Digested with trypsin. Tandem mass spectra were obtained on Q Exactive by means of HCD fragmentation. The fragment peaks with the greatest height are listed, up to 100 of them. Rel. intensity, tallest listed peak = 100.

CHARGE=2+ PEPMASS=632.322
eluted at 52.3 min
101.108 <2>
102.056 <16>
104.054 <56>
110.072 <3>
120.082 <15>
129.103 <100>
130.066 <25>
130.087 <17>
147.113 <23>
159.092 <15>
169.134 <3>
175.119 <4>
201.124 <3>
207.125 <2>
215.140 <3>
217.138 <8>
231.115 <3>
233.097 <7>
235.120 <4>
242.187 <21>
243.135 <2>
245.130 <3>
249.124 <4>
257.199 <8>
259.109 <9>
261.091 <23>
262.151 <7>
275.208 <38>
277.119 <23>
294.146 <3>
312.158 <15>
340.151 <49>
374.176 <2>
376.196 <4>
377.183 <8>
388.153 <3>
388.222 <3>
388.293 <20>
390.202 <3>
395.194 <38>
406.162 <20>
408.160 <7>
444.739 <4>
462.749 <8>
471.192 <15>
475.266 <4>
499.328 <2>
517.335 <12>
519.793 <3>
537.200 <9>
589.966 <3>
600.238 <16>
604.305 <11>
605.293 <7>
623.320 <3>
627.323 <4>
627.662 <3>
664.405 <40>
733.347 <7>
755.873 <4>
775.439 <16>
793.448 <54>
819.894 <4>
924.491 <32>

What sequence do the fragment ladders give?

The precursor m/z of 632.322 at charge 2+ translates to a neutral mass of 1262.629 Da.

The y-ion series, read from the C-terminus, with a start of 19.018 (water plus a proton):
y1 147.113: +128.095 = K
y2 275.208: +128.095 = K
y3 388.293: +113.085 = L/I
y4 517.335: +129.042 = E
y5 664.405: +147.070 = F
y6 793.448: +129.043 = E
y7 924.491: +131.043 = M
Delta (MH+ - last y): 339.15 = a gap (residues unknown)

Start at 1.007 (a proton) and follow the b series from the N-terminus:
b ion 340.151: +339.144 = a gap (residues unknown)
b ion 471.192: +131.041 = M
b ion 600.238: +129.046 = E

That gives [339.144 Da]MEFELKK; these steps do not settle the rest. L is written for L/I.

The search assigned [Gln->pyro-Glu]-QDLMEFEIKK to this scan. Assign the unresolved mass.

Gap 339.144 -> [Gln->pyro-Glu]-QDL (339.143)
Peptide mass: 1262.622 Da (calculated).

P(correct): 99%
Fragment annotation:
101.108 → imm. K
102.056 → imm. E
104.054 → imm. M
120.082 → imm. F
129.103 → y1-H2O
130.087 → y1-NH3
147.113 → y1
215.140 → internal-EI-CO
217.138 → internal-LM-CO
233.097 → internal-ME-CO
243.135 → internal-EI
245.130 → internal-LM
249.124 → internal-EF-CO
257.199 → y2-H2O
259.109 → internal-EF-H2O
261.091 → internal-ME
275.208 → y2
277.119 → internal-EF
312.158 → a3
340.151 → b3
374.176 → internal-LME
388.153 → internal-EFE-H2O
388.222 → y6-H2O^2+
388.293 → y3
390.202 → internal-FEI
406.162 → internal-EFE
408.160 → internal-MEF
462.749 → y7^2+
471.192 → b4
499.328 → y4-H2O
517.335 → y4
537.200 → internal-MEFE
600.238 → b5
623.320 → prec-H2O^2+
664.405 → y5
775.439 → y6-H2O
793.448 → y6
924.491 → y7
Probably co-isolated: IKELESSRPVETFPHEFLWTEEVNSR (5+, m/z 632.73): y1 175.119, b2 242.187, y2 262.151, y3 376.196, y4 475.266, y5 604.305, y6 733.347